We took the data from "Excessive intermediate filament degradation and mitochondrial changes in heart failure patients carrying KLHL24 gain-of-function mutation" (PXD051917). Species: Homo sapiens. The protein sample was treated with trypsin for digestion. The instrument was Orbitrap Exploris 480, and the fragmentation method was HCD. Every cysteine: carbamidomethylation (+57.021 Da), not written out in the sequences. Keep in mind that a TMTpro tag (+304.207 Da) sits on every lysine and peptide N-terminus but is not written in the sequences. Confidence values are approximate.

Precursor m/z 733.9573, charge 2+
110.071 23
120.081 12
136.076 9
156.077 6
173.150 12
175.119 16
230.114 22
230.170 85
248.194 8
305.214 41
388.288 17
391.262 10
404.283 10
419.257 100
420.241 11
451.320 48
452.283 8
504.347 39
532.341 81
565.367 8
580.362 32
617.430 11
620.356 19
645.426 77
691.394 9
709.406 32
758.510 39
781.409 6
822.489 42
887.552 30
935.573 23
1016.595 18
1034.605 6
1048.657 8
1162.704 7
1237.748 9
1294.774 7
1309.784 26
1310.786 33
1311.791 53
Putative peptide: NIILEEK (tentative); else NLILEEK (doubtful); else NILLEEK (doubtful)
The sequence fits with Ile and with Leu.
Neutral mass: 1465.900 Da
Matched peaks, assuming the first:
419.257	b1
532.341	b2
645.426	b3
451.320	y1
822.489	y4
305.214	whole tag
504.347	a2
758.510	b4
709.406	y3
580.362	y2
887.552	b5
935.573	y5
1016.595	b6
617.430	a3
391.262	a1
691.394	y3-H2O
1048.657	y6